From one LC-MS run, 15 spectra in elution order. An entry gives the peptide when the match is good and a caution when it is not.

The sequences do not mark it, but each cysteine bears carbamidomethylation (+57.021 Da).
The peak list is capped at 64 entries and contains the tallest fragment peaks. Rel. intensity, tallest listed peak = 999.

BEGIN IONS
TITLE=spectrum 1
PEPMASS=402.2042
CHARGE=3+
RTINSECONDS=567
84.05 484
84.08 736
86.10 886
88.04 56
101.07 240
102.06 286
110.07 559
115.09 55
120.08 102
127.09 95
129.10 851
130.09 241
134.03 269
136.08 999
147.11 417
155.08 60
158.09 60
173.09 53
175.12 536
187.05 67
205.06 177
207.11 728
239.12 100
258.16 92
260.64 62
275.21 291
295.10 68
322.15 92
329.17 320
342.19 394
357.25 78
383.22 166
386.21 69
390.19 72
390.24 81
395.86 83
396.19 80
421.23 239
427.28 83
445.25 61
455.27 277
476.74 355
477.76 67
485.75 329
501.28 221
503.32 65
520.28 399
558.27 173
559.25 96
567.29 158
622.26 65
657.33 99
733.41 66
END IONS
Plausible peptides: unassigned

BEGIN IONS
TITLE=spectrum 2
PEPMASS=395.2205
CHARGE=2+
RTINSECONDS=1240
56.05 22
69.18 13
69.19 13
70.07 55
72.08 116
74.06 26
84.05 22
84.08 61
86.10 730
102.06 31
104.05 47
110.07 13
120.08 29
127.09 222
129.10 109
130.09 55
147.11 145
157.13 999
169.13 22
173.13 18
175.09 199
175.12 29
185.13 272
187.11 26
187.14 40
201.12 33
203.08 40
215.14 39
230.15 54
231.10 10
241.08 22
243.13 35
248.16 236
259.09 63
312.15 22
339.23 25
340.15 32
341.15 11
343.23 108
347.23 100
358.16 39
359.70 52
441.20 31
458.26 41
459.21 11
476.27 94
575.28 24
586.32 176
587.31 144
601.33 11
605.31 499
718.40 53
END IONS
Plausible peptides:
  ALEEVTK	0.98
Peak labels: V immonium at 72.08, T immonium at 74.06, E-18 immonium at 84.05, K-17 immonium at 84.08, L/I immonium at 86.10, E immonium at 102.06, y1-18 at 129.10, y1-17 at 130.09, y1 at 147.11, a2 at 157.13, internal-VT-28 at 173.13, b2 at 185.13, internal-VT at 201.12, internal-LE-28 at 215.14, y2-18 at 230.15, internal-EE-28 at 231.10, internal-EE-18 at 241.08, internal-LE at 243.13, y2 at 248.16, internal-EE at 259.09, internal-EEV-18 at 340.15, y3 at 347.23, internal-EEV at 358.16, y6(2+) at 359.70, y4-18 at 458.26, internal-EEVT at 459.21, y4 at 476.27, y5-18 at 587.31, y5 at 605.31, y6 at 718.40

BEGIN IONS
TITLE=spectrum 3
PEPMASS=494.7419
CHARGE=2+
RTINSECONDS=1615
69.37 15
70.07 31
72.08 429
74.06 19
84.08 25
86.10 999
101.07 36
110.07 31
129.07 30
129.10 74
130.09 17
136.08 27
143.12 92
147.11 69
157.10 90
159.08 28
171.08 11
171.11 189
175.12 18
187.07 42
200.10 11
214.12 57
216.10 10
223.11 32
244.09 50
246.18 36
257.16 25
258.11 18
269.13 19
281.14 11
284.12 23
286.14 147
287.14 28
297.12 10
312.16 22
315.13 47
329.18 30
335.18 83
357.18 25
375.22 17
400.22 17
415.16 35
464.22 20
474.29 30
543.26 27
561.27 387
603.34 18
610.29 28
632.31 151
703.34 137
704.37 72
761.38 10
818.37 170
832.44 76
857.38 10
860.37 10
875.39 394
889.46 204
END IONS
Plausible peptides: unknown
Some peaks fit a peptide that may have been co-isolated: VGGATEVEVK, 2+, precursor 494.77. Ions: y1 at 147.11, b2 at 157.10, b3 at 214.12, y2 at 246.18, y3 at 375.22, y4 at 474.29, y5 at 603.34, y8 at 832.44, y9 at 889.46

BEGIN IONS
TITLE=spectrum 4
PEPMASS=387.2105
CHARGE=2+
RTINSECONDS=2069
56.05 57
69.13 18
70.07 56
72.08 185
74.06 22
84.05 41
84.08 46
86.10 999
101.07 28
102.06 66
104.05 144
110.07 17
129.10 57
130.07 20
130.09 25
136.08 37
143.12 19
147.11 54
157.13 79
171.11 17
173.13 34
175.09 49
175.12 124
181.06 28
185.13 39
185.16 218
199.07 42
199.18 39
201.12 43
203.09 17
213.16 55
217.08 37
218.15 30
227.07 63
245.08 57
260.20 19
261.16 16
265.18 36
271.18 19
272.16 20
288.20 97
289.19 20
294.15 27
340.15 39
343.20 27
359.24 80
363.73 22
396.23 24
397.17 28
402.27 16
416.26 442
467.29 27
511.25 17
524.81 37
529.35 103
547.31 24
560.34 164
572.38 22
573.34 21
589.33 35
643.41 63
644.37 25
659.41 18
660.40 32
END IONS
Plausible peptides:
  EDLGALR	0.98
Peak labels: E-18 immonium at 84.05, L/I immonium at 86.10, a1 at 102.06, internal-LG-28 at 143.12, internal-AL-28 at 157.13, internal-LG at 171.11, y1 at 175.12, internal-AL at 185.13, a2 at 217.08, b2-18 at 227.07, b2 at 245.08, y5(2+) at 265.18, y2-17 at 271.18, y2 at 288.20, b3-18 at 340.15, y3 at 359.24, b4-18 at 397.17, y4 at 416.26, y5 at 529.35, y6 at 644.37

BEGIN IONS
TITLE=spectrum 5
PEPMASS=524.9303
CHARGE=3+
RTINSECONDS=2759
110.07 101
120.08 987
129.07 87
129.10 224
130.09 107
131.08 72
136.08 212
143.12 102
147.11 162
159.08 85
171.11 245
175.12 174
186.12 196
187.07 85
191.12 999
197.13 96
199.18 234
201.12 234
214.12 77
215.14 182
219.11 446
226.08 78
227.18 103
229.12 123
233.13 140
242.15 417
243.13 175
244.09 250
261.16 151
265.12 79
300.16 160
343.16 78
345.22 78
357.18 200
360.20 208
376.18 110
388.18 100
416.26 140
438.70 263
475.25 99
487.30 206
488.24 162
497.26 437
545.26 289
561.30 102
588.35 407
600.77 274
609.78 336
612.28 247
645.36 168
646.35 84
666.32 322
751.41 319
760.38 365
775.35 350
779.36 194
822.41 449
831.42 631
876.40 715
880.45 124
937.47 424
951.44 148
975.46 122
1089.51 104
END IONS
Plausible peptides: no confident match

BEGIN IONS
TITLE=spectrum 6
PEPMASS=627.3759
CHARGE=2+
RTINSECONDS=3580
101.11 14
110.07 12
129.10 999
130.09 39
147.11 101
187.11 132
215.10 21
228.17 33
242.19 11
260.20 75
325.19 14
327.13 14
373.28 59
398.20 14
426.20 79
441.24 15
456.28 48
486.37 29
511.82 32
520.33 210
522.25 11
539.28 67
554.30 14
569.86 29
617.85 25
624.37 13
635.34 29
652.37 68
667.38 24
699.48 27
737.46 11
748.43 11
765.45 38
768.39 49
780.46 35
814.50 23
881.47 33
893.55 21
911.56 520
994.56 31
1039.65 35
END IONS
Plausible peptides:
  (-17.03)-QWRKWLLIK	0.50
Peak labels: K immonium at 101.11, y1-18 at 129.10, y1-17 at 130.09, y1 at 147.11, y2-18 at 242.19, y2 at 260.20, y3 at 373.28, b6(2+) at 441.24, y4 at 486.37, b5 at 768.39, b6 at 881.47, b7 at 994.56

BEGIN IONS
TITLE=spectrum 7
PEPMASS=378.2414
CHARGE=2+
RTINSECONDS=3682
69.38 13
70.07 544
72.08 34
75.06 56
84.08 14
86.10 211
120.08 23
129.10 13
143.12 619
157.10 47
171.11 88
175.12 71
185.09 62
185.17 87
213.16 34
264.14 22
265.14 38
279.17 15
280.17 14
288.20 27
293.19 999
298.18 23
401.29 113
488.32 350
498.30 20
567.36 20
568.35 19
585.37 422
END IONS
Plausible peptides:
  GIPSLLR	0.90
Peak labels: P immonium at 70.07, L/I immonium at 86.10, a2 at 143.12, internal-PS-28 at 157.10, b2 at 171.11, y1 at 175.12, internal-PS at 185.09, internal-IPS-18 at 280.17, y2 at 288.20, y5(2+) at 293.19, internal-IPS at 298.18, y3 at 401.29, y4 at 488.32, y5-18 at 567.36, y5-17 at 568.35, y5 at 585.37

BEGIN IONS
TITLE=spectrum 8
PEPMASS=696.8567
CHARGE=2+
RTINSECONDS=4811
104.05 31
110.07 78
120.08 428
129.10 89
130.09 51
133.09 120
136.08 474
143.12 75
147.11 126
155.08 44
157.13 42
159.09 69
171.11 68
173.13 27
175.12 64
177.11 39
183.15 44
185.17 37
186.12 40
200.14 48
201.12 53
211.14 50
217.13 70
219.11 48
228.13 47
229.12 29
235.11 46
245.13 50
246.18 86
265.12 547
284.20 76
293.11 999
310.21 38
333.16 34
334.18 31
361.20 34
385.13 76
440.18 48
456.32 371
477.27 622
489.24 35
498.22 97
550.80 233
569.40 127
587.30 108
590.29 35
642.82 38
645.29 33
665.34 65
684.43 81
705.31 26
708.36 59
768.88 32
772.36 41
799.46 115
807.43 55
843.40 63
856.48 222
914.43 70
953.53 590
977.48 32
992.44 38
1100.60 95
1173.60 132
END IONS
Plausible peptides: not identified

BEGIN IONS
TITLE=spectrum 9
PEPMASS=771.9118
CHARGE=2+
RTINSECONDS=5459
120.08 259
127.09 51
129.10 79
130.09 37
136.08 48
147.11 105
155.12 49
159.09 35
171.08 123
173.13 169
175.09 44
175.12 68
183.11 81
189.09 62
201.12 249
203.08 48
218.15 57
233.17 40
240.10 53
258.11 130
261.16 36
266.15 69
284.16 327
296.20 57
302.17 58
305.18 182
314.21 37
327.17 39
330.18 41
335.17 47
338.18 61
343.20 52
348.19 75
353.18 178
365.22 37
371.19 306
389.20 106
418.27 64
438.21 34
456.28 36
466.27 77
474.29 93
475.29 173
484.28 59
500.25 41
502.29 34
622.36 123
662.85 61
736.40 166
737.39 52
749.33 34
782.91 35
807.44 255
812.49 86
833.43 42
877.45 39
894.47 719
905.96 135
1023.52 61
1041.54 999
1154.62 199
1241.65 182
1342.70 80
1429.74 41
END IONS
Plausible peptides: unidentified

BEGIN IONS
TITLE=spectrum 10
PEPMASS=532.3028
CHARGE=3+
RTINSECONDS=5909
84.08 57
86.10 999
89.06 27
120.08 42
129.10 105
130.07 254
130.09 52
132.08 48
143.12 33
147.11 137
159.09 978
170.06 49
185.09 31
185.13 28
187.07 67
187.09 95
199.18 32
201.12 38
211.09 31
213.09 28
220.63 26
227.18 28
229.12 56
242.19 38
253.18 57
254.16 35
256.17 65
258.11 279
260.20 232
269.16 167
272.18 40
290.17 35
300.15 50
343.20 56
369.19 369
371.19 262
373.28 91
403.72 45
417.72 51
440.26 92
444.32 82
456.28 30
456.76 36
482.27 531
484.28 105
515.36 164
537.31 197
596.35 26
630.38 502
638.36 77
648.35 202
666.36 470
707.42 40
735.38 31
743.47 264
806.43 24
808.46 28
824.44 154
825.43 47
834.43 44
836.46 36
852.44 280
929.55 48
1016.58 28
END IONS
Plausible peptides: unassigned

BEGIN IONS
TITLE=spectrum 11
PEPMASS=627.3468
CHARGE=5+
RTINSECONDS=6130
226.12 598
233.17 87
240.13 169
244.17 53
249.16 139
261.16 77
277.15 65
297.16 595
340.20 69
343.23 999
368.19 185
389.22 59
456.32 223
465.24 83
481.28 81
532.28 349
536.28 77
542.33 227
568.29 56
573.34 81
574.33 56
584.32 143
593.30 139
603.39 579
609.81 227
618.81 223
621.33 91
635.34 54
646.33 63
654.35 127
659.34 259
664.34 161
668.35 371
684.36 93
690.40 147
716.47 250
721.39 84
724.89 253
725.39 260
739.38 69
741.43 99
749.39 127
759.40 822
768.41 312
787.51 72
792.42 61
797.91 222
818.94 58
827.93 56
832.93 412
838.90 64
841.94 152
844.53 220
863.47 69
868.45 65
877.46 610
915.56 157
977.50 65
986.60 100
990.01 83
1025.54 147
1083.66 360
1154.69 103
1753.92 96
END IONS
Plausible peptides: not identified

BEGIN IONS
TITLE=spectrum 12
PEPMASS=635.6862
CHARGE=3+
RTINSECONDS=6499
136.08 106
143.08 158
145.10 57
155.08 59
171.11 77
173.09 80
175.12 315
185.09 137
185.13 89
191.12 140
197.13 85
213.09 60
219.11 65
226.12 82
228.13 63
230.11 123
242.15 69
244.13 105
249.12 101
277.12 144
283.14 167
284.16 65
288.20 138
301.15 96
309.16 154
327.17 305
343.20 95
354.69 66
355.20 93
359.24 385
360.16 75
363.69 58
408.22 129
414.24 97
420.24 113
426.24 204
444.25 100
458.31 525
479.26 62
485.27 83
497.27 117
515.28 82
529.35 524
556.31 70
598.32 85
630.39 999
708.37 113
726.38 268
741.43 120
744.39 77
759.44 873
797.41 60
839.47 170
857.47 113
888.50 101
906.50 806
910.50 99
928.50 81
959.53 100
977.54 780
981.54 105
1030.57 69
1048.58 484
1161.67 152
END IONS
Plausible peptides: no confident match

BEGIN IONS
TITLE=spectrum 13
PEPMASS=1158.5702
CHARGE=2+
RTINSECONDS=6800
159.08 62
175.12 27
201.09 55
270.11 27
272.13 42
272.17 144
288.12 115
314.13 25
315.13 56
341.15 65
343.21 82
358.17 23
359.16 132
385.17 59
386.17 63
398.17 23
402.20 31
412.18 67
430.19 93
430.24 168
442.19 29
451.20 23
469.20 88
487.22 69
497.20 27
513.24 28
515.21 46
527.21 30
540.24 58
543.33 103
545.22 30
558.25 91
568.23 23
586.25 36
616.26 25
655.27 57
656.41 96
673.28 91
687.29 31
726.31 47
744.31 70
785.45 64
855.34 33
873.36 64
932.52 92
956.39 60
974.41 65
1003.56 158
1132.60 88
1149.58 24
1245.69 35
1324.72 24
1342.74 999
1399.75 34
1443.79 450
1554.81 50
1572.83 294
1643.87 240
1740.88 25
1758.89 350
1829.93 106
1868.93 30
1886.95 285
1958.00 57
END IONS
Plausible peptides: no reliable match

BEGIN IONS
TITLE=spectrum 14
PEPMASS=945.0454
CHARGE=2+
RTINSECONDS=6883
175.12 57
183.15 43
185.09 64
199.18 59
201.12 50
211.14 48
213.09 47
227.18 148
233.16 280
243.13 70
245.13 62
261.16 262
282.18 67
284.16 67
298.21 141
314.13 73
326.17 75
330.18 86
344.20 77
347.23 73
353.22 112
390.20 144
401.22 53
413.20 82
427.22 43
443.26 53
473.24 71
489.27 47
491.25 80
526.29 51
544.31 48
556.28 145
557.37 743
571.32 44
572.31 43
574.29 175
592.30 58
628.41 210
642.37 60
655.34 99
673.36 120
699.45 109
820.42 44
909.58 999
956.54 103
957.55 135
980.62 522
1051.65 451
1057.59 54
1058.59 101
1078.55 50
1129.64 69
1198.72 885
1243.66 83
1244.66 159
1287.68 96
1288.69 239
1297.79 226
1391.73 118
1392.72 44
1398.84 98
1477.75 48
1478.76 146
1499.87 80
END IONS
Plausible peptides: no confident match

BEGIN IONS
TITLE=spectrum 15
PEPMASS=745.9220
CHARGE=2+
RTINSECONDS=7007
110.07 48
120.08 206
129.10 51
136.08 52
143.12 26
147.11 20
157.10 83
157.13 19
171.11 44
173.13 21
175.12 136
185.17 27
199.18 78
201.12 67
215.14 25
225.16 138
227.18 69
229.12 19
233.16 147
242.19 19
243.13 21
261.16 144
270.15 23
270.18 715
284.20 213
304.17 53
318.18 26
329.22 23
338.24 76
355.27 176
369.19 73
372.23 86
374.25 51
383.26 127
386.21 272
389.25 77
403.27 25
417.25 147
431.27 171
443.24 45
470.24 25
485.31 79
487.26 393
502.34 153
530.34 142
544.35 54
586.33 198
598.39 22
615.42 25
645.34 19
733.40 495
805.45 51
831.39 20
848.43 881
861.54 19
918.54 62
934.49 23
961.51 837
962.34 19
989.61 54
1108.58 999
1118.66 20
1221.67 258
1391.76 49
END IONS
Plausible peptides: unidentified

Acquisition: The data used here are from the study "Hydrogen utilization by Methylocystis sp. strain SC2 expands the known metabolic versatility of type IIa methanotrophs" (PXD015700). The sample was taken from Methylocystis hydrogenophila. Conditions of this sample: strain: SC2; material: cells. Enzyme: trypsin. The mass spectrometer used for acquisition was Q Exactive.